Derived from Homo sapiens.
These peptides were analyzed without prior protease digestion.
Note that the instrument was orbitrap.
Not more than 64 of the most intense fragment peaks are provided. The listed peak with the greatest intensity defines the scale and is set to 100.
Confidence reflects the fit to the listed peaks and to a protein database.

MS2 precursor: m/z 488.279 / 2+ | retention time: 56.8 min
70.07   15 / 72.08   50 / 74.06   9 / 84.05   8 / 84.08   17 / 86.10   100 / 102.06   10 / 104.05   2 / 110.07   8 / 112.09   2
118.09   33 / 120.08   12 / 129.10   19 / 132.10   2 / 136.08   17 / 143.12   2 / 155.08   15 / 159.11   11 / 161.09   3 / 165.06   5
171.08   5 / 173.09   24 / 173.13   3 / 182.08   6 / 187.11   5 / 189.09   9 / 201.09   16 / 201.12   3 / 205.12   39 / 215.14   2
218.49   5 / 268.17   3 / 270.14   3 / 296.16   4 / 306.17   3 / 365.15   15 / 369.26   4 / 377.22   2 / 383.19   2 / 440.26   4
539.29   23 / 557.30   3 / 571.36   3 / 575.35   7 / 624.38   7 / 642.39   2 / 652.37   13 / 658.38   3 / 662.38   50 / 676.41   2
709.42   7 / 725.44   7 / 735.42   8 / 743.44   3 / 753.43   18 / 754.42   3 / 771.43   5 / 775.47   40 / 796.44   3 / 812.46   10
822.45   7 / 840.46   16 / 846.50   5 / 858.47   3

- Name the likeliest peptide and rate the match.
  EALSRITSV - secure, 99%

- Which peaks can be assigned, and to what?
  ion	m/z
imm(L/I)	86.10
y6	662.38
imm(V)	72.08
y7	775.47
y2	205.12
y1	118.09
a2	173.09
b5-H2O	539.29
b7-H2O	753.43
b2	201.09
b8-H2O	840.46
b6-H2O	652.37
a1	102.06
TS internal	189.09
imm(T)	74.06
imm(E-H2O)	84.05
y5	575.35
TS-H2O internal	171.08
y8	846.50
y2-H2O	187.11
b7	771.43
b3-H2O	296.16
b5	557.30
b7-NH3	754.42
b8	858.47
LS-CO internal	173.13
LS internal	201.12
y3	306.17
a7	743.44
TS-CO internal	161.09
b4-H2O	383.19
imm(R-NH3)	112.09
IT internal	215.14
b7-H2O++	377.22

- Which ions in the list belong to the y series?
  y1, y2, y3, y5, y6, y7 and y8.

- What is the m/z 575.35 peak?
  You are looking at y5 at m/z 575.35, which corresponds to the last 5 residues (RITSV), charge 1+.